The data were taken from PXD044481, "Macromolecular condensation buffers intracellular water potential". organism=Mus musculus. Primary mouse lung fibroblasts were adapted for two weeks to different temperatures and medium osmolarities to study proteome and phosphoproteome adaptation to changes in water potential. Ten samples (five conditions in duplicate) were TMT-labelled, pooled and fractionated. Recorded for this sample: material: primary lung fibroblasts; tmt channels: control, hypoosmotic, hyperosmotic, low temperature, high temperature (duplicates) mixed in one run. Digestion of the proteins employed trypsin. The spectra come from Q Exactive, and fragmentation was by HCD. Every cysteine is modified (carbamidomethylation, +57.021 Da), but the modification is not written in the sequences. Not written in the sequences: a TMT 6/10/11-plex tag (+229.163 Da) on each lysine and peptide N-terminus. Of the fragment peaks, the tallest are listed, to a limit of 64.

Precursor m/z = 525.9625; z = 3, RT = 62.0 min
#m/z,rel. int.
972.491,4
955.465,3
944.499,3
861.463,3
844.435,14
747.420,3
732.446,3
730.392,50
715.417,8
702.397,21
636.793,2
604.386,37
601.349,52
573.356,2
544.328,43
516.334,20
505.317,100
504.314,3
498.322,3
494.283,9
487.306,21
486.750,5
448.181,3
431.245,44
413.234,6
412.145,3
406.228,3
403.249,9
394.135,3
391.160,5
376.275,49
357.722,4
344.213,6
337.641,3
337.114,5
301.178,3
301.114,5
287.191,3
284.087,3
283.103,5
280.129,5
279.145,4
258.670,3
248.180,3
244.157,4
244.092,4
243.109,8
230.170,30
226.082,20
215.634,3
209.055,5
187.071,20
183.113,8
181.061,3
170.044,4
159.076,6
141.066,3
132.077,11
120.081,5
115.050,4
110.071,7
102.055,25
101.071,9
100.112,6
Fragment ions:
y2 505.317
b5 601.349
b6 730.392
y1 376.275
b3 431.245
b4 544.328
y3 604.386
intact tag 230.170
immonium E 102.055
a6 702.397
y2-H2O 487.306
a4 516.334
int. EN-H2O 226.082
int. GE 187.071
b7 844.435
immonium Q 101.071
a3 403.249
int. NQ 243.109
y4-NH3 715.417
b3-H2O 413.234
int. GE-CO 159.076
b2 344.213
int. GEN 301.114
int. GEN-H2O 283.103
b8 972.491
y2-H2O 2+ 244.157
int. EN 244.092
y4-H2O 2+ 357.722
b8-NH3 955.465
y4 732.446
a8 944.499
b1 287.191
a5 573.356
Rank 1: GGSLGENQVEK
Conf.: 99%
Mods: only the fixed ones
Molecular formula: C61[13C]8H116N16[15N]2O23
Theoretical neutral mass: 1574.8670 Da
Share of listed intensity explained: 83%
Bond coverage: 10 of 10
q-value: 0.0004
Species: Mus musculus
Residues whose order the peaks leave open: none